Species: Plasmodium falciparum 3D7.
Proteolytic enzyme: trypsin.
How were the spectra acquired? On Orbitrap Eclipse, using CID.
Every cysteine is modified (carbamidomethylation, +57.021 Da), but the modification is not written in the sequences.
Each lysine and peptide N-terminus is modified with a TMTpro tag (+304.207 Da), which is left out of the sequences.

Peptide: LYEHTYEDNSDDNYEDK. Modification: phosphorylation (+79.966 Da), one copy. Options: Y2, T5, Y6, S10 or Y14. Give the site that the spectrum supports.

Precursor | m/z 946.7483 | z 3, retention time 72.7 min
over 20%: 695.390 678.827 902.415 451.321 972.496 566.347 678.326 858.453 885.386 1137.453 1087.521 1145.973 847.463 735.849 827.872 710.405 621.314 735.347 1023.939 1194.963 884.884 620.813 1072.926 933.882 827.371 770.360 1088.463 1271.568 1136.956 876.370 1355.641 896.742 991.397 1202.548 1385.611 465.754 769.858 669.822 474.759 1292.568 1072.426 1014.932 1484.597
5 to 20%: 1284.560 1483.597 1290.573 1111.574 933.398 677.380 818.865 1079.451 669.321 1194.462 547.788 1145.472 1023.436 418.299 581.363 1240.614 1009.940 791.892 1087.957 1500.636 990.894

So it is S10: LYEHTYEDNS(+79.97)DDNYEDK. Localization to S10 is in line with b7++ at 620.813, b8++ at 678.326 and b9++ at 735.347; localization to Y6 is not. Modification at S10 explains y4 at 858.453, y5 at 972.496 and y6 at 1087.521; modification at Y14 does not. Take b7++ at 620.813, b8++ at 678.326 and b9++ at 735.347: this evidence fits S10 and not T5.

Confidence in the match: firm
Peaks accounted for:
451.321 y1
566.347 y2
695.390 y3
858.453 y4
972.496 y5
1087.521 y6
1202.548 y7
1483.597 y9
418.299 b1
581.363 b2
710.405 b3
847.463 b4
474.759 b5++
1111.574 b6
1240.614 b7
620.813 b7++
1355.641 b8
678.326 b8++
735.347 b9++
933.882 b12++
990.894 b13++
1072.426 b14++
1136.956 b15++
1194.462 b16++
677.380 y3-H2O
1271.568 y8-H3PO4
1385.611 y9-H3PO4
1500.636 y10-H3PO4
465.754 b5-H2O++
669.321 b8-H2O++
769.858 b10-H3PO4++
827.371 b11-H3PO4++
884.884 b12-H3PO4++
1023.436 b14-H3PO4++
1087.957 b15-H3PO4++
1145.472 b16-H3PO4++
621.314 b7++ M+1
669.822 b8-H2O++ M+1
678.827 b8++ M+1
735.849 b9++ M+1
770.360 b10-H3PO4++ M+1
827.872 b11-H3PO4++ M+1
885.386 b12-H3PO4++ M+1
991.397 b13++ M+1
1072.926 b14++ M+1
1088.463 b15-H3PO4++ M+1
1137.453 b15++ M+1
1194.963 b16++ M+1
1484.597 y9 M+1